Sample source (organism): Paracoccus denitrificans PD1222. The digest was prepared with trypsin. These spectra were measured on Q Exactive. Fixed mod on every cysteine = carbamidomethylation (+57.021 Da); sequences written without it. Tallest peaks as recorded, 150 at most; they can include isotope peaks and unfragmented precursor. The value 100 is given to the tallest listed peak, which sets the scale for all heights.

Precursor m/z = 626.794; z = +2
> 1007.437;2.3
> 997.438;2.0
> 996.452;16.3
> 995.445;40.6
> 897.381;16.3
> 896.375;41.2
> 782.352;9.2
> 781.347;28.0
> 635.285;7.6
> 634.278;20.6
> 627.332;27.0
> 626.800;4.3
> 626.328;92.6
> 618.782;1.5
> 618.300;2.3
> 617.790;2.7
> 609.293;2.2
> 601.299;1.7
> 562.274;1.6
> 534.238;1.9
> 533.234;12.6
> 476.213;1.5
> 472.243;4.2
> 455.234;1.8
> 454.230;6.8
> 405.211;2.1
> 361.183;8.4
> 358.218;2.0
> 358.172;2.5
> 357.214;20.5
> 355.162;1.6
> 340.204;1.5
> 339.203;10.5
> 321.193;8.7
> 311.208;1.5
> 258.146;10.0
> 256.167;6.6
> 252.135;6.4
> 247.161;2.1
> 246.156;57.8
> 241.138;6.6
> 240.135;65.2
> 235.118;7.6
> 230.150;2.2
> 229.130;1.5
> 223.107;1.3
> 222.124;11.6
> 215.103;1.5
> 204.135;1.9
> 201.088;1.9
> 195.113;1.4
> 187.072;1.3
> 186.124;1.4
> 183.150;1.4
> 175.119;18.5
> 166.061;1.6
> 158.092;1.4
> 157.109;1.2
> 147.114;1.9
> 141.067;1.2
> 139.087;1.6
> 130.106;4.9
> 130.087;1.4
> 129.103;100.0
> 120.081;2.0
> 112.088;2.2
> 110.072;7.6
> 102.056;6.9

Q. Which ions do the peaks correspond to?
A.
- y1, 175.119
- y2, 246.156
- y3, 361.183
- y4, 476.213
- y5, 533.234
- y6, 634.278
- y7, 781.347
- y8, 896.375
- y9, 995.445
- y10 2+, 562.274
- b2, 258.146
- b3, 357.214
- b4, 472.243
- b9, 1007.437
- y1-H2O, 157.109
- y1-NH3, 158.092
- y2-NH3, 229.130
- b2-H2O, 240.135
- b3-H2O, 339.203
- b4-H2O, 454.230
- b5-H2O, 601.299
- a1, 102.056
- a2, 230.150
- parent-H2O 2+, 617.790
- parent 2+, 626.800
- DA internal, 187.072
- VD internal, 215.103
- R-NH3 immonium, 112.088
- F immonium, 120.081
- b2-H2O isotope, 241.138
- y2 isotope, 247.161
- b3-H2O isotope, 340.204
- b3 isotope, 358.218
- b4-H2O isotope, 455.234
- y5 isotope, 534.238
- y6 isotope, 635.285
- y7 isotope, 782.352
- y8 isotope, 897.381
- y9 isotope, 996.452

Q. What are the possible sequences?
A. EKVDFTGDDAR (confidence 0.99)

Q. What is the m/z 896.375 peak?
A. Peak m/z 896.375 -> y8: the last 8 residues (DFTGDDAR), charge 1+.

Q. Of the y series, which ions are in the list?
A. y1, y2, y3, y4, y5, y6, y7, y8, y9 and y10.